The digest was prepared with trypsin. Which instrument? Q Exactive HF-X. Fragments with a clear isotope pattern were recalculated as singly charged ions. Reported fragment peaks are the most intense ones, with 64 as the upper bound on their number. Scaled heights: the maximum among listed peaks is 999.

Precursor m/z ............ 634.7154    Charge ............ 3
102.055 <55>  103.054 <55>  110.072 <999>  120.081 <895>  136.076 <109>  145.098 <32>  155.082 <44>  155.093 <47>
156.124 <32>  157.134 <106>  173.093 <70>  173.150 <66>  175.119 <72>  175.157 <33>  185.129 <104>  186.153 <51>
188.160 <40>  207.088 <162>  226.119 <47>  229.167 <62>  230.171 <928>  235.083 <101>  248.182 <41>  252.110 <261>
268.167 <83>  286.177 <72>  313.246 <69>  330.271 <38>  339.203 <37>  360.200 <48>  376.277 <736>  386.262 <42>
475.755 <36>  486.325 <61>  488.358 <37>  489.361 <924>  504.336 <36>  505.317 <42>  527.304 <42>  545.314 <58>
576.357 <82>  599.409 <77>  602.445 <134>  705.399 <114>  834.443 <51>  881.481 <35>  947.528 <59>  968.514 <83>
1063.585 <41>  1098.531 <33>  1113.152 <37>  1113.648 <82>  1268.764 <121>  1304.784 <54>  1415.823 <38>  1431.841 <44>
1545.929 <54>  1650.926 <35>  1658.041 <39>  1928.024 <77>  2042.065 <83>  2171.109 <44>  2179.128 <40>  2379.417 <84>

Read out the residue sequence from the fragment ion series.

In neutral form, the 3+ precursor at m/z 634.7154 has a mass of 1901.124 Da.

y-ion ladder, read starting at the C-terminus, from H2O plus a proton (19.018):
y1 376.277: +357.259 = K(+229.16)
y2 505.317: +129.040 = E
y3 576.357: +71.040 = A
y4 705.399: +129.042 = E
y5 834.443: +129.044 = E
y6 947.528: +113.085 = L/I
y7 1304.784: +357.256 = K(+229.16)
y9 1545.929: +241.145 = possibly L/I + Q (order not shown)
From the end of the y ladder to the whole peptide (MH+): 356.20 = a stretch of undetermined residues

With a proton (1.007) as the starting point, the b ladder from the N-terminus reads:
b2 185.129: +184.122 = possibly A + L/I (order not shown)
b3 286.177: +101.048 = T

Given the precursor mass, the b ion at 286.177 and the y ion at 1545.929 break bonds that are 71.03 apart: A

Putting the steps together: [gap 184.122]TA[gap 241.145]K(+229.16)LEEAEK(+229.16). This is not a full sequence. L = Leu or Ile.

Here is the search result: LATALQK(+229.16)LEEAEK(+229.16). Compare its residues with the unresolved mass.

184.122 = LA (calculated 184.121)
241.145 = LQ (calculated 241.143)
Peptide mass: 1901.124 Da (calculated).

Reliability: firm
Explained peaks:
102.06: Imm-E
157.13: a2
185.13: b2
230.17: whole tag
268.17: b3-H2O
286.18: b3
339.20: b4-H2O
376.28: y1
505.32: y2
576.36: y3
705.40: y4
834.44: y5
947.53: y6
1304.78: y7
1415.82: y8-NH3
1545.93: y9